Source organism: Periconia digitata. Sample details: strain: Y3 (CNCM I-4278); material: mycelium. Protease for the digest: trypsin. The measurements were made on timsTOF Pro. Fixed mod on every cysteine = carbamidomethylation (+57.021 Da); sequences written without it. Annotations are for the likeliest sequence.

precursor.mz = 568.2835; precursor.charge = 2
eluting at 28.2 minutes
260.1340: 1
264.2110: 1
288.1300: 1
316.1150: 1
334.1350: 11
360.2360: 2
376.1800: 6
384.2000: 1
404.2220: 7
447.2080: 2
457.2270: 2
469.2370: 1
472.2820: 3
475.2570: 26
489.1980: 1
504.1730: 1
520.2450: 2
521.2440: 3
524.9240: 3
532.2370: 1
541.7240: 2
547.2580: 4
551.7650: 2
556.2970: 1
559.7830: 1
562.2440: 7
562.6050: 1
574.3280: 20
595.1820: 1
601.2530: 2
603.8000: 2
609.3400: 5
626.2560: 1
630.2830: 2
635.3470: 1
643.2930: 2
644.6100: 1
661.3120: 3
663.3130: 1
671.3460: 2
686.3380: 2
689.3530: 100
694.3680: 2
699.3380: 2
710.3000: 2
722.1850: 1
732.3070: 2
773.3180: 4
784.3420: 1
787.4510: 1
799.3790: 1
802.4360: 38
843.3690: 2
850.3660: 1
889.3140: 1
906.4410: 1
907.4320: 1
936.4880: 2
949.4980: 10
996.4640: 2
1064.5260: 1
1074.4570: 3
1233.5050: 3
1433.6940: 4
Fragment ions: 404.2220 -> y4, 475.2570 -> y5, 574.3280 -> y6, 689.3530 -> y7, 802.4360 -> y8, 949.4980 -> y9, 1064.5260 -> y10, 334.1350 -> b3, 562.2440 -> b5, 661.3120 -> b6, 671.3460 -> y7-H2O, 643.2930 -> b6-H2O, 376.1800 -> int DFI
Peptide candidates: {"ADFIDVASAAR": 0.99}
Modified residues: none | Formula: C49H78N14O17 | Calculated mass: 1134.5669 Da | Backbone bonds with an ion: 7 of 10 | Protein match: RRM domain-containing protein (PDIGIT_LOCUS1746, A0A9W4U3T0) | Peptide ends: one end was not made by the enzyme | Order not shown by the fragments: S8-R11